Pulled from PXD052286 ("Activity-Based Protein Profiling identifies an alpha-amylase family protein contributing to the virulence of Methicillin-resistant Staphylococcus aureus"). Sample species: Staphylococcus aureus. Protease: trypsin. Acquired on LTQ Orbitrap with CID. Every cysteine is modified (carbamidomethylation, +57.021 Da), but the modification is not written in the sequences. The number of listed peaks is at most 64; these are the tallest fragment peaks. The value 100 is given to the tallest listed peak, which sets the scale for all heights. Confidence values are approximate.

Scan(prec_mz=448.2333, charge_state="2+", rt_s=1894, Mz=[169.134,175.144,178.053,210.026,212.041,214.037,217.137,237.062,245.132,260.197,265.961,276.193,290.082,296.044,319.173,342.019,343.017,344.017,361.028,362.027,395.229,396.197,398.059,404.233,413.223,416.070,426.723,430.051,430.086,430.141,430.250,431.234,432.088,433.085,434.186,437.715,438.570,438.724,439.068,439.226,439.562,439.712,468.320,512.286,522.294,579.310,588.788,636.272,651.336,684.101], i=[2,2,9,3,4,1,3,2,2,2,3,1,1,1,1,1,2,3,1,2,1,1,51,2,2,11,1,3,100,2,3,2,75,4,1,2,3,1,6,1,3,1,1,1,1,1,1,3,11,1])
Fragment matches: 260.20 y2; 522.29 y4; 651.34 y5; 245.13 b2; 636.27 b5; 217.14 a2; 439.23 precursor-H2O(2+)
Proposed sequence: LMEFDIK
ID confidence: 90%
PTMs: none
Theoretical neutral mass: 894.4521 Da
Precursor error: -0.0 ppm
Cleavages seen: 3 of 6
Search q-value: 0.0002
Protein: Glutamate racemase (murI, P63637)
Protein positions: 60-66
Species: Staphylococcus aureus